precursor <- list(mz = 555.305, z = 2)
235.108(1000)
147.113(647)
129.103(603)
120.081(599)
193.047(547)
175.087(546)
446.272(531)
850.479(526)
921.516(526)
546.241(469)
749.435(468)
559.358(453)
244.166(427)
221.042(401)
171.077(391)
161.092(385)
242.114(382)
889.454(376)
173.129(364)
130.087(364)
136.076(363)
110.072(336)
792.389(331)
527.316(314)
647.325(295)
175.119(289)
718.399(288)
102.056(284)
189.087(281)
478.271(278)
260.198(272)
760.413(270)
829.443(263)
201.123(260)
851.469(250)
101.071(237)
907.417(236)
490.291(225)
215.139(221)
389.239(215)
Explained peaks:
* 147.113 = y1
* 244.166 = y2
* 527.316 = y5
* 478.271 = y9++
* 129.103 = y1-H2O
* 130.087 = y1-NH3
Best candidate: PGPSMLPSVPK (80%)
Neutral mass: 1108.595 Da

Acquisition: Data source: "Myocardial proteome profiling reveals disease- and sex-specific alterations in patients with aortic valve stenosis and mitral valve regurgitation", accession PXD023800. Organism(s): Homo sapiens. Experimental condition: run type: pooled QC; method: Q Exactive HF-X, label-free data-dependent acquisition, unfractionated. Cleaved with trypsin. The experiment used HCD for fragmentation.